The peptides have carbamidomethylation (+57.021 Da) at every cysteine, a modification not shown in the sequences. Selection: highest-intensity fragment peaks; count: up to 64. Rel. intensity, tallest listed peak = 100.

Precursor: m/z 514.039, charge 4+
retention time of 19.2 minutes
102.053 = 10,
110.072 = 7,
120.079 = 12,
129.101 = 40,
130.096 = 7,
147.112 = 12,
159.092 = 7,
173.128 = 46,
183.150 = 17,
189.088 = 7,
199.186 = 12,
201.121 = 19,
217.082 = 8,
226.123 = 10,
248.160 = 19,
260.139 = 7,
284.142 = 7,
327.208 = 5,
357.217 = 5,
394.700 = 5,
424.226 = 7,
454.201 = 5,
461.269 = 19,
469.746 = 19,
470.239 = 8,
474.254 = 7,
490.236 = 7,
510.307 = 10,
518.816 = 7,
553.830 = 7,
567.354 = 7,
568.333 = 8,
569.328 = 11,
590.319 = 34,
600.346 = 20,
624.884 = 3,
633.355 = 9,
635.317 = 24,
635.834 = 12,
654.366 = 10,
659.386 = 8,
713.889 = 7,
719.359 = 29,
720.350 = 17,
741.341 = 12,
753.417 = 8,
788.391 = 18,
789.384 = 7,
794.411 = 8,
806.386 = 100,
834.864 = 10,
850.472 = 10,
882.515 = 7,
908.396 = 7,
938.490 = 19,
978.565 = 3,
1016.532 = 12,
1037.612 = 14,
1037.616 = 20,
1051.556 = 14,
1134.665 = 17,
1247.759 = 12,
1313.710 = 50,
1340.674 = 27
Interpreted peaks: 147.112 (y1) | 248.160 (y2) | 461.269 (y4) | 590.319 (y5) | 719.359 (y6) | 806.386 (y7) | 1016.532 (y9) | 568.333 (b5) | 1037.612 (b9) | 1134.665 (b10) | 1247.759 (b11) | 788.391 (y7-18) | 394.700 (y7-18^2) | 510.307 (b9-18^2) | 659.386 (b12-17^2) | 129.101 (a2) | 102.053 (immonium E) | 159.092 (immonium W)
Peptide candidates: {"GVKPWIEKVPISEENVTK": "firm"}
Modifications: none
Share of listed intensity explained: 40%
Backbone bonds with an ion: 9 of 17
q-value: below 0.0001
Measured neutral mass: 2052.127 Da
Order not shown by the fragments: G1-W5, I6-V9, N15-V16

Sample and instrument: Conditions of this sample: organism: Schwanniomyces etchellsii; strain: CECT 11406; material: yeast cells. enzyme=trypsin. The spectra were recorded on TripleTOF 6600+.